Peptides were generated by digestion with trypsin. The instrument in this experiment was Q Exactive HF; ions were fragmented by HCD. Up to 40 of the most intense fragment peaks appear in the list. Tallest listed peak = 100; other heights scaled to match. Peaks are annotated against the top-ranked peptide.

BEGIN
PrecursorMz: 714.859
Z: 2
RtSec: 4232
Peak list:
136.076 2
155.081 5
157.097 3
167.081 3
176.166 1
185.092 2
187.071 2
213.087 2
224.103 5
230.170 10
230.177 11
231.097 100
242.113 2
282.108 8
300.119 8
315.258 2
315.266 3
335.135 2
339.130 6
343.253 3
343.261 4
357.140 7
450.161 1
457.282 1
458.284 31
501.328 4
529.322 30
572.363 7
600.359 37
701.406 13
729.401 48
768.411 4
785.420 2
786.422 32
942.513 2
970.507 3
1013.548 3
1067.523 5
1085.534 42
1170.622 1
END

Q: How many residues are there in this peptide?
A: It has 12 residues.

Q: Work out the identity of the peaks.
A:
- internal-GP, 155.08
- internal-PS-CO, 157.10
- internal-PS-H2O, 167.08
- internal-PS, 185.09
- internal-DA, 187.07
- y2-H2O, 213.09
- internal-GPS-H2O, 224.10
- whole tag, 230.17
- y2, 231.10
- internal-GPS, 242.11
- internal-PSD-H2O, 282.11
- internal-PSD, 300.12
- a1, 315.26
- b1, 343.25
- internal-GPSD, 357.14
- b2, 458.28
- a3, 501.33
- b3, 529.32
- a4, 572.36
- b4, 600.36
- a5, 701.41
- b5, 729.40
- b6-H2O, 768.41
- b6, 786.42
- a8, 942.51
- b8, 970.51
- b9-H2O, 1067.52
- b9, 1085.53

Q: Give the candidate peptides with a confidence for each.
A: [+229.1629]-IDAAEGPSDIPD
Reliability: near certain

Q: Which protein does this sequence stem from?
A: Cyclin-dependent kinase inhibitor 2A (CDKN2A, P42771), residues 145 to 156.